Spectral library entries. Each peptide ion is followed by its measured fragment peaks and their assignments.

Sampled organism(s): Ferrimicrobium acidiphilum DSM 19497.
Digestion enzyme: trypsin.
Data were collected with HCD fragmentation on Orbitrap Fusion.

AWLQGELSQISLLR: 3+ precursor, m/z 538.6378
159.09/0.030 immonium W
173.13/0.027 internal LS-28
173.37/0.017
173.39/0.455
175.12/0.059 y1
181.97/0.018
186.09/0.023 internal QG
187.07/0.027
187.09/0.098
198.09/0.025 internal SQ-18
201.12/0.024 internal LS
212.99/0.019
216.10/0.053 internal SQ
230.13/0.105 a2
236.23/0.020
242.15/0.061 internal LQ
254.15/0.021
258.12/0.340 b2
271.18/0.026 y2-17
288.20/0.081 y2
298.10/0.027
301.21/0.041 y5(2+)
315.13/0.032 internal QGE
356.23/0.078 y6-18(2+)
371.21/0.092 b3
387.18/0.025
400.23/0.058 y7-17(2+)
401.29/0.126 y3
411.19/0.040
428.21/0.073 internal LQGE
443.23/0.035
456.28/0.026
482.23/0.020
488.24/0.025
488.32/1.000 y4
488.40/0.027
497.24/0.035
499.26/0.062 b4
555.22/0.023
556.29/0.039 b5
557.27/0.027
601.40/0.684 y5
604.84/0.030
613.35/0.059 y11-18(2+)
613.85/0.060 y11-18(2+)+i
628.32/0.025
657.34/0.024
661.38/0.037
668.31/0.049 b6-17
685.33/0.179 b6
712.44/0.110 y6-17
729.46/0.227 y6
798.42/0.088 b7
799.46/0.106 y7-17
816.50/0.273 y7
867.43/0.039 b8-18
885.46/0.039 b8
929.58/0.072 y8
995.49/0.048 b9-18
1013.51/0.051 b9
1097.63/0.029 y10-18
1115.64/0.130 y10
1130.48/0.027
1468.02/0.027
Probability correct: 0.99